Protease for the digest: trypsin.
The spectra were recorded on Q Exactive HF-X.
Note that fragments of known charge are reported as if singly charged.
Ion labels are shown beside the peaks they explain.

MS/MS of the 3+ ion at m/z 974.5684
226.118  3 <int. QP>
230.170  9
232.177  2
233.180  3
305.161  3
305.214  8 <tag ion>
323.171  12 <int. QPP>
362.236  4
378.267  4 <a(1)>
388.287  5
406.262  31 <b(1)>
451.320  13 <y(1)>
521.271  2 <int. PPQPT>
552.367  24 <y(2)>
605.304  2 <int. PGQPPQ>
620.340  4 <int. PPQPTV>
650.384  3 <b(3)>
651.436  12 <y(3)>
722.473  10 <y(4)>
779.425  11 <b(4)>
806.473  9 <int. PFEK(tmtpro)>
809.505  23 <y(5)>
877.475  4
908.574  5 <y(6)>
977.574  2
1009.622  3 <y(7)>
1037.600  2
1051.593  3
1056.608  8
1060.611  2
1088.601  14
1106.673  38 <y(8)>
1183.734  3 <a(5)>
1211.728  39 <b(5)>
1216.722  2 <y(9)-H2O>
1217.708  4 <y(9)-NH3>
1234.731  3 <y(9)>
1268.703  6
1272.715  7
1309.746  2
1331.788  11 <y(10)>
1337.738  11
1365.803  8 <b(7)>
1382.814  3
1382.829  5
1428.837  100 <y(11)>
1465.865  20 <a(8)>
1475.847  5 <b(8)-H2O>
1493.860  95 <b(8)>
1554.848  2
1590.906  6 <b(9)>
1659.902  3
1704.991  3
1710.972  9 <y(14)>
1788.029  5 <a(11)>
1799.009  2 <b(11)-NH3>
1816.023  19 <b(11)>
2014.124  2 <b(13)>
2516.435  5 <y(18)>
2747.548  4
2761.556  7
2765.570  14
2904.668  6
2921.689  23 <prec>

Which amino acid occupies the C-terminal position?
K (lysine).

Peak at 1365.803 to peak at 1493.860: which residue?
Peak-to-peak difference 128.057; matches glutamine (Q), residue mass 128.059.

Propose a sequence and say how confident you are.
{"(tmtpro)-TPFEK(tmtpro)PGQPPQPTVSAVTK(tmtpro)": "secure, 99%"}

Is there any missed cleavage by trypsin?
It has none.